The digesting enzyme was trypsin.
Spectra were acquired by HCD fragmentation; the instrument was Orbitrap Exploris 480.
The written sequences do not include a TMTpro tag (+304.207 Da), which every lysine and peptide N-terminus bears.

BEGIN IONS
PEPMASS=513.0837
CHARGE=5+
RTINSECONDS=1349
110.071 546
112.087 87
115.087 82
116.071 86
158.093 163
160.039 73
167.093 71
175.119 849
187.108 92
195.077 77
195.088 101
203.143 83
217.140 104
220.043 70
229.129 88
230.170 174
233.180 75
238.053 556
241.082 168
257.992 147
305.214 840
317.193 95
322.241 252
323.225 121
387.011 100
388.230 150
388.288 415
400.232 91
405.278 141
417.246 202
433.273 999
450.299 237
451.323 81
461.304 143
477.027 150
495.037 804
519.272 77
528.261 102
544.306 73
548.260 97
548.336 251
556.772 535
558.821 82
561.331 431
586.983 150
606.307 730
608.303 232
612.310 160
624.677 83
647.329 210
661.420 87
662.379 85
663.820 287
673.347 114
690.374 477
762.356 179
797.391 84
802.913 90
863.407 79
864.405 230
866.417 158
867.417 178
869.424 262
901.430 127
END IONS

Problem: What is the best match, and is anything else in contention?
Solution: QQELKDVGHRDQMAAAR 99%

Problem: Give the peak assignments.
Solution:
175.119: y1
317.193: y3
388.230: y4
519.272: y5
647.329: y6
762.356: y7
528.261: y9 2+
556.772: y10 2+
606.307: y11 2+
663.820: y12 2+
586.983: y13 3+
624.677: y14 3+
433.273: b1
561.331: b2
690.374: b3
158.093: y1-NH3
229.129: y2-NH3
901.430: y8-NH3
548.260: y10-NH3 2+
544.306: b2-NH3
673.347: b3-NH3
405.278: a1
662.379: a3
167.093: int. GH-CO
195.088: int. GH
548.336: int. KD
661.420: int. LKD
110.071: H immonium
112.087: R-NH3 immonium
305.214: cleaved tag

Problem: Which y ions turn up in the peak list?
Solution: y1, y3, y4, y5, y6, y7, y9, y10, y11, y12, y13 and y14.

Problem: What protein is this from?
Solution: Catenin alpha-1 (CTNNA1, P35221), residues 195 to 211.

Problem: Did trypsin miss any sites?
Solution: Yes; the enzyme missed 2, after K5 and R10.